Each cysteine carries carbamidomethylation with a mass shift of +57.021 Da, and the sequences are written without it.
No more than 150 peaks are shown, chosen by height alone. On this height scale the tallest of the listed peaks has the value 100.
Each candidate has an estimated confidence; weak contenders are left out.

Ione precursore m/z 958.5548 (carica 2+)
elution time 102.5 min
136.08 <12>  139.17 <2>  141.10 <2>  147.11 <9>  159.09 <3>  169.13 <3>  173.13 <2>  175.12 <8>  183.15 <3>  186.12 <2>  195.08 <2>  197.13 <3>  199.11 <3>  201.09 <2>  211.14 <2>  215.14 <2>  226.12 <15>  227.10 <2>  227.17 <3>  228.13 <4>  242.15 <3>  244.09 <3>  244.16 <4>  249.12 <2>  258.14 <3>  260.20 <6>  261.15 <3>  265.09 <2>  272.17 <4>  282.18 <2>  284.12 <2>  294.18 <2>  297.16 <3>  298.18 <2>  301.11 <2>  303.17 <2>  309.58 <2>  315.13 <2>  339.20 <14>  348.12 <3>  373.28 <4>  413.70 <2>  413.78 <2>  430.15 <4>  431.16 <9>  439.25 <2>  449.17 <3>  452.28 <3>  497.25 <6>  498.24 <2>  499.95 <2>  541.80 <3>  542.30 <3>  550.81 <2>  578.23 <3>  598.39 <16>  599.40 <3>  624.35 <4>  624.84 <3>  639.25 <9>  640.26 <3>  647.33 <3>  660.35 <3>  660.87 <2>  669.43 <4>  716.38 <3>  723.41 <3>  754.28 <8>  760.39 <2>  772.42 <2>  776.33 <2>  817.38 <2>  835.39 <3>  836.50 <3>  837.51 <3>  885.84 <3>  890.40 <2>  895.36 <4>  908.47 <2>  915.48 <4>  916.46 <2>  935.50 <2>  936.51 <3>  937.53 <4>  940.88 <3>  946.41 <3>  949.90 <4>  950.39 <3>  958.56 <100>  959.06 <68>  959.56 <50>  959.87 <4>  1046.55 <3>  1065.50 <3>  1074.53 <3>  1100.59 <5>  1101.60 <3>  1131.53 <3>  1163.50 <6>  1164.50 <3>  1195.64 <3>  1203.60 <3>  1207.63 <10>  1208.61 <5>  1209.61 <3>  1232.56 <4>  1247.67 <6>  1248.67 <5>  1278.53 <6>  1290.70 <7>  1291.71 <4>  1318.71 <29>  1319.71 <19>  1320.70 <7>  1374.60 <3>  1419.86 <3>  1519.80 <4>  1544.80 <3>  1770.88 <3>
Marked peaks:
ion	m/z
Imm-Y	136.08
y1+	147.11
int. GAD	244.09
y2+	260.20
int. APQ	297.16
int. PQL	339.20
y3+	373.28
int. PQLL	452.28
b5+	497.25
b5+ 13C	498.24
b10-H2O++	541.80
b10-NH3++	542.30
b10++	550.81
y5+	598.39
y5+ 13C	599.40
b11++	624.35
y6+	669.43
b7+	723.41
b14++	772.42
b8+	836.50
b8+ 13C	837.51
b9+	937.53
b10+	1100.59
b10+ 13C	1101.60
b11+	1247.67
b11+ 13C	1248.67
b12+	1318.71
b12+ 13C	1319.71
y12+	1419.86
Proposed peptide: [Delta:H(2)C(2)]-RAGADIIITYFAPQLLK
ID confidence: 0.65
Precursor neutral mass: 1915.095 Da

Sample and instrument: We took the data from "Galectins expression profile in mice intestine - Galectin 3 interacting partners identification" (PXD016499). Sample species: Mus musculus. Conditions of this sample: strain: C57BL/6; material: jejunum enterocytes. Protease for the digest: trypsin. Method used for fragmentation: HCD.